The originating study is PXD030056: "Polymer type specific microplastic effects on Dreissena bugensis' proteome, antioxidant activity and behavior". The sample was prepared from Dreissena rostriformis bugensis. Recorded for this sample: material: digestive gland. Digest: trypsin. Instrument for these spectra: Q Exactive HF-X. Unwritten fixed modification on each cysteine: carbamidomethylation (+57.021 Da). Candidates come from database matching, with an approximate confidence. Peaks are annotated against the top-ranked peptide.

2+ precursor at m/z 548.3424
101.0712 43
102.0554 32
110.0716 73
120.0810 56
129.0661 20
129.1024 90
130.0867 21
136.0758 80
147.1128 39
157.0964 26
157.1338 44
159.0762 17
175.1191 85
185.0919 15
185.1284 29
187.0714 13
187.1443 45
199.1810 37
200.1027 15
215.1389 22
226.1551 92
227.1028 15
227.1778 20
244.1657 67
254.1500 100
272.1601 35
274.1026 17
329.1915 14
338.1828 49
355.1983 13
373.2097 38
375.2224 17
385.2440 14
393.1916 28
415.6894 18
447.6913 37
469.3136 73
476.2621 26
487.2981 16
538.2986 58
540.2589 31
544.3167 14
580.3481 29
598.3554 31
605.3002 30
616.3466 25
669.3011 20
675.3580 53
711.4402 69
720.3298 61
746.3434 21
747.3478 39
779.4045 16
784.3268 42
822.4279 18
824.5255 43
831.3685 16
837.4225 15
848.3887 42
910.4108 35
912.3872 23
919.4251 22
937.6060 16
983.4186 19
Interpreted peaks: 102.06 Imm-E; 129.10 y(1)-H2O; 130.09 y(1)-NH3; 147.11 y(1); 159.08 b(2); 226.16 y(2)-H2O; 244.17 y(2); 254.15 b(3)-H2O; 272.16 b(3); 355.20 internal-EPK; 385.24 b(4); 469.31 y(4); 580.35 y(5)-H2O; 598.36 y(5); 711.44 y(6); 824.53 y(7); 937.61 y(8)
Match: GTLLIEPKPK (prob. 0.99)
Mods: none
Elemental formula: C51H90N12O14
Calculated mass: 1094.6699 Da
Bond coverage: 7 of 9
Source protein: Xylose isomerase (DPMN_174954, A0A9D4E4B6)
Protein positions: 252-261
Measured neutral mass: 1094.670 Da